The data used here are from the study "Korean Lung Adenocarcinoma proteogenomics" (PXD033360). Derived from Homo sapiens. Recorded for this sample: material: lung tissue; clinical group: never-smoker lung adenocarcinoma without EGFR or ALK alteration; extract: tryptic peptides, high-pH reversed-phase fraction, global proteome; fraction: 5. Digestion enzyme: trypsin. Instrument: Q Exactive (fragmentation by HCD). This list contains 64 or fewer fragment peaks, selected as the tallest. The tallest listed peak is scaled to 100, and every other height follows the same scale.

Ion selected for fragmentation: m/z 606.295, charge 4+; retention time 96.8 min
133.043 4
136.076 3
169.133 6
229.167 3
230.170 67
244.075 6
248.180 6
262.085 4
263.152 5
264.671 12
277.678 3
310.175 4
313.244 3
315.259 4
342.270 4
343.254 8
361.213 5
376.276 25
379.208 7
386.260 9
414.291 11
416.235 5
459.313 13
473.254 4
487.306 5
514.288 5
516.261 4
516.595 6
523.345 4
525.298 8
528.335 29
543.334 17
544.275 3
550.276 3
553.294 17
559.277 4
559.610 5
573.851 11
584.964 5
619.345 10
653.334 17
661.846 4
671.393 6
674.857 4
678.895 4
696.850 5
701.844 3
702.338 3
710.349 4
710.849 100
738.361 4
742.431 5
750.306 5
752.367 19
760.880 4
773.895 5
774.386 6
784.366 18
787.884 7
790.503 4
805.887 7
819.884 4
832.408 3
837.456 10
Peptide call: [TMT6plex]-LAEQAERYDDM[Oxidation]ATC[Carbamidomethyl]M[Oxidation]K[TMT6plex]
Confidence: 90%
Formula: C94[13C]8H166N24[15N]2O35S3
Theoretical neutral mass: 2421.1380 Da
Backbone bonds with an ion: 11 of 15
Protein: 14-3-3 protein theta (YWHAQ, P27348)
Precursor neutral mass: 2421.151 Da
Interpreted peaks:
133.043 4 C(cam) immonium
136.076 3 Y immonium
169.133 6 none
229.167 3 none
230.170 67 intact tag
244.075 6 none
248.180 6 none
262.085 4 none
263.152 5 none
264.671 12 none
277.678 3 none
310.175 4 none
313.244 3 none
315.259 4 a1
342.270 4 none
343.254 8 b1
361.213 5 none
376.276 25 y1
379.208 7 none
386.260 9 none
414.291 11 b2
416.235 5 none
459.313 13 y2-CH4SO
473.254 4 none
487.306 5 none
514.288 5 b7 2+
516.261 4 none
516.595 6 none
523.345 4 none
525.298 8 none
528.335 29 none
543.334 17 b3
544.275 3 none
550.276 3 none
553.294 17 none
559.277 4 none
559.610 5 none
573.851 11 none
584.964 5 none
619.345 10 y3-CH4SO
653.334 17 b9 2+
661.846 4 none
671.393 6 b4
674.857 4 none
678.895 4 none
696.850 5 none
701.844 3 b10-H2O 2+
702.338 3 b10-NH3 2+
710.349 4 none
710.849 100 b10 2+
738.361 4 none
742.431 5 b5
750.306 5 none
752.367 19 none
760.880 4 none
773.895 5 none
774.386 6 none
784.366 18 b11 2+
787.884 7 none
790.503 4 none
805.887 7 none
819.884 4 b12 2+
832.408 3 none
837.456 10 none